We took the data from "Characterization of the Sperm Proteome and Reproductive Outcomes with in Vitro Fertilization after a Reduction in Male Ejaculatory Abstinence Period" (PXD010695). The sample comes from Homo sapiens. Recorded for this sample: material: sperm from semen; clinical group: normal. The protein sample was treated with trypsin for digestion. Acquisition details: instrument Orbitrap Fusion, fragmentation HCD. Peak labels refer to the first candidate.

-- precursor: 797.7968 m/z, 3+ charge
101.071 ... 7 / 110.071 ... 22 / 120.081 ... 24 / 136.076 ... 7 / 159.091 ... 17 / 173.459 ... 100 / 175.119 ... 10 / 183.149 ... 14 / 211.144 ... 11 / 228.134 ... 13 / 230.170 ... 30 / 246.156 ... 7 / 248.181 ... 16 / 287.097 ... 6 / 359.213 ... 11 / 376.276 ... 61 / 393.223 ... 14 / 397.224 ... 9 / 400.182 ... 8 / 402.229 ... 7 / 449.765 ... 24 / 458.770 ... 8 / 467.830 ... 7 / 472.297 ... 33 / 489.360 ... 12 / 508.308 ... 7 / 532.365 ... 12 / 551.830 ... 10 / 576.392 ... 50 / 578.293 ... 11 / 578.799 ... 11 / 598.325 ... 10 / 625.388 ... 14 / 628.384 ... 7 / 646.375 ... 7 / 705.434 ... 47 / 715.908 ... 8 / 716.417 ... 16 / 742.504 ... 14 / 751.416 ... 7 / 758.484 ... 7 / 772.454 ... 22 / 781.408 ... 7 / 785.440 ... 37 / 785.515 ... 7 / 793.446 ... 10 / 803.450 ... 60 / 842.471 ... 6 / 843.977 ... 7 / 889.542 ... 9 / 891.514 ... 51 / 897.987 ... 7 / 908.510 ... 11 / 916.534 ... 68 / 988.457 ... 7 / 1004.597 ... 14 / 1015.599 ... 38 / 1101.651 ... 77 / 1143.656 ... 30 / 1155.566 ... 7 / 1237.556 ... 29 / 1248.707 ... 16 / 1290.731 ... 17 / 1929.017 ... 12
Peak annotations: 101.071 Imm-Q, 120.081 Imm-F, 159.091 Imm-W, 183.149 int IP-CO, 211.144 int IP, 228.134 int VQ, 230.170 intact tag, 359.213 b1, 376.276 y1, 397.224 int PLW, 472.297 b2, 489.360 y2, 576.392 y3, 705.434 y4, 716.417 b4, 785.440 b5-H2O, 803.450 b5, 891.514 y5, 916.534 b6, 1004.597 y6, 1015.599 b7, 1101.651 y7, 1143.656 b8, 1248.707 y8, 1290.731 b9
Peptide: [+229.1629]-EIPFSLVQFPLWESLK[+229.1629]
Probability: 0.99
Theoretical neutral mass: 2390.3656 Da
Precursor mass error: +1.3 ppm
Bonds covered: 14 of 15
Protein match: Mitochondrial S-adenosylmethionine carrier protein (SLC25A26, Q70HW3)
Protein positions: 151-166
Organism: Homo sapiens
Measured neutral mass: 2390.369 Da
Order not fixed by the main ion series: P3-F4